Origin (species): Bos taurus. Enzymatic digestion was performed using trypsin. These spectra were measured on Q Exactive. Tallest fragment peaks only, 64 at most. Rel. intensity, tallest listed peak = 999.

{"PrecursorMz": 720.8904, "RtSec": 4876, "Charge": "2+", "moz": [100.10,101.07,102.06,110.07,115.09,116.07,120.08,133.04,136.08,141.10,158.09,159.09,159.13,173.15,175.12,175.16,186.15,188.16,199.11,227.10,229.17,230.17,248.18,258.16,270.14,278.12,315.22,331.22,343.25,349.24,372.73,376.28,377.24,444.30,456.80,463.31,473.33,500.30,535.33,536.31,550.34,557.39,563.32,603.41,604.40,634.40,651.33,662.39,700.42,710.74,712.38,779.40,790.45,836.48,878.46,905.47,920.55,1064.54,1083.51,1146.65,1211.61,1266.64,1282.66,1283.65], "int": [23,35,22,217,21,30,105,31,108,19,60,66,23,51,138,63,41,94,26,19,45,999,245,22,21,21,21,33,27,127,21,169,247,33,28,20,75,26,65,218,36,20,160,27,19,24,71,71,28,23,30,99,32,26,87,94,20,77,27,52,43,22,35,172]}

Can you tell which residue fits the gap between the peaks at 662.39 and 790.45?
The difference is 128.06, which corresponds to glutamine (Q), residue mass 128.06.

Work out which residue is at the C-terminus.
Lysine, i.e. K.

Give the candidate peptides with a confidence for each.
- [+229.1629]-FWVQDC[+57.0215]K[+229.1629] (very high, 99%)

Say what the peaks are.
230.17 tag ion
377.24 b_1
536.31 y_2
376.28 y_1
563.32 b_2
349.24 a_1
120.08 Imm-F
779.40 y_4
905.47 b_5
878.46 y_5
1064.54 y_6
651.33 y_3
662.39 b_3
159.09 Imm-W
535.33 a_2
101.07 Imm-Q
790.45 b_4
133.04 Imm-C(cam)
712.38 prec-NH3 2+

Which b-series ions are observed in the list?
b1, b2, b3, b4 and b5.